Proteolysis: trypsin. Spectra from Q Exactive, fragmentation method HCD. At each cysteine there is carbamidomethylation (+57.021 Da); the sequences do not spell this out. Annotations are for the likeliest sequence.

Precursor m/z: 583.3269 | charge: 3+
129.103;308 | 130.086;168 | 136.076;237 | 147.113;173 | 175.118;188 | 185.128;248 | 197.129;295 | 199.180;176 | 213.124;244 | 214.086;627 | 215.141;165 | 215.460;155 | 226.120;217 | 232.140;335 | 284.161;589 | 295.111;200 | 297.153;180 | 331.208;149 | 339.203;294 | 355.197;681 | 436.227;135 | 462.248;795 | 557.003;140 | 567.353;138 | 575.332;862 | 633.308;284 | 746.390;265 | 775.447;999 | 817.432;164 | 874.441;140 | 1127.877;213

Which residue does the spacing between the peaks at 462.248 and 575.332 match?
Difference 113.084, in line with leucine or isoleucine (L/I) (residue mass 113.084).

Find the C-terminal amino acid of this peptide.
R = arginine.

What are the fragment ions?
175.12: y(1), 232.14: y(2), 331.21: y(3), 462.25: y(4), 575.33: y(5), 775.45: y(7), 295.11: b(2), 633.31: b(6), 746.39: b(7), 817.43: b(8), 874.44: b(9), 185.13: int(IA), 226.12: int(PAG), 339.20: int(PAGL)

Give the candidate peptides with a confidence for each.
FM[Oxidation]PAGLIAGVSLLMVGR, near certain, 99%